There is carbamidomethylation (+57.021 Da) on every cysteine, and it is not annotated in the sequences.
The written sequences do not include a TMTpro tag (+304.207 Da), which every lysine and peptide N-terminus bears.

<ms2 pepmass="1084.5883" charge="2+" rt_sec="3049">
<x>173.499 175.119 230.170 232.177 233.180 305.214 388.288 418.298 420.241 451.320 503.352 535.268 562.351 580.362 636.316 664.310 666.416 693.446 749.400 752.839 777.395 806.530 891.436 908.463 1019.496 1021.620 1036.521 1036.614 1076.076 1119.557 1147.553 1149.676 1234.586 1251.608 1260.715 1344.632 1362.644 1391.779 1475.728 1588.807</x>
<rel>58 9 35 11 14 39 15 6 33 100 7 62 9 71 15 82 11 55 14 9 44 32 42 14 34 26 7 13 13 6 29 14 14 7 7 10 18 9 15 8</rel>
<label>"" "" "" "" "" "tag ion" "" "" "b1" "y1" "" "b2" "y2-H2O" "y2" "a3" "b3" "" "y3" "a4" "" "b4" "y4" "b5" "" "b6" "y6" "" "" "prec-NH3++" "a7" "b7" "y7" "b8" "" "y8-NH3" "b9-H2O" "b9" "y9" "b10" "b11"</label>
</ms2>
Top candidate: DDEINQQSQLIEK, 99%
PTMs: only the fixed ones
Molecular formula: C80[13C]14H156N20[15N]4O33
Error: +0.1 ppm
Backbone bonds with an ion: 12 of 12
Order taken from the database: none

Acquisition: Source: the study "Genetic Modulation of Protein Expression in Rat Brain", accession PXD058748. Sample from Rattus norvegicus. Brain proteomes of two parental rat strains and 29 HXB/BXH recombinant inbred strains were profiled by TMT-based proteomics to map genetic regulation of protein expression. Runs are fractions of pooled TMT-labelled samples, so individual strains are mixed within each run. The sample: material: whole brain. Proteolysis was carried out with trypsin. Which instrument and fragmentation? Orbitrap Fusion and HCD.